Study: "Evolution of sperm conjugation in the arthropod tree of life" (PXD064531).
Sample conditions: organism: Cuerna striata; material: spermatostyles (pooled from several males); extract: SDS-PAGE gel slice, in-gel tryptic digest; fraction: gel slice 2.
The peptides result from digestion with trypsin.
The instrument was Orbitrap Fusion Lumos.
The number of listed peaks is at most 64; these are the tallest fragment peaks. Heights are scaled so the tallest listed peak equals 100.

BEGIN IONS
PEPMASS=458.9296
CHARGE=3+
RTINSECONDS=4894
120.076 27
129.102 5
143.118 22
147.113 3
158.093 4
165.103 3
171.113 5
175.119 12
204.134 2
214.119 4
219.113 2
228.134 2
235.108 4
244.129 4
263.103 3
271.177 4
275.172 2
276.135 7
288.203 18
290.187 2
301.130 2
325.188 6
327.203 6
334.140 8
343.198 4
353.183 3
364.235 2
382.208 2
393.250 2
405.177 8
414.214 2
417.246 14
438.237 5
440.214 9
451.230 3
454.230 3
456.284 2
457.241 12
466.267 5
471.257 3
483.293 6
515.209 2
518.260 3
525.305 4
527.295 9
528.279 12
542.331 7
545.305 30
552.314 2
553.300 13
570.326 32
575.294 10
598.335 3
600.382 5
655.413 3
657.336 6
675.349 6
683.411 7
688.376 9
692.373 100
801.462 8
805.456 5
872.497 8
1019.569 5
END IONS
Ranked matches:
#1 DKVNLIFQELR - 99%
Modified residues: none; Elemental formula: C62H103N17O18; Calculated monoisotopic mass: 1373.7667 Da; Error: +0.2 ppm; Matched intensity: 65%; Bonds covered: 9 of 10; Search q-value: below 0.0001; Measured neutral mass: 1373.767 Da; Stretches of unproven order: D1-K2
Peak identities: y1 (175.12) | y2 (288.20) | y3 (417.25) | y4 (545.31) | y5 (692.37) | y6 (805.46) | b2 (244.13) | b3 (343.20) | b4 (457.24) | b5 (570.33) | b6 (683.41) | y1-NH3 (158.09) | y2-NH3 (271.18) | y4-H2O (527.30) | y4-NH3 (528.28) | y5-NH3 (675.35) | b3-H2O (325.19) | b4-NH3 (440.21) | b5-H2O (552.31) | b5-NH3 (553.30) | b8-NH3++ (471.26) | a5 (542.33) | a6 (655.41) | internal VN (214.12) | internal NL (228.13) | internal FQ (276.14) | internal VNL (327.20) | internal FQE (405.18) | internal IFQE (518.26)
Another precursor seems to contribute: GIADFAIIHYAGK, 3+, precursor 459.25. Ions: y1 (147.11) | b2 (171.11) | y2 (204.13) | y3 (275.17) | y4 (438.24) | y5 (575.29) | y6 (688.38) | y7 (801.46) | y8 (872.50) | y9 (1019.57)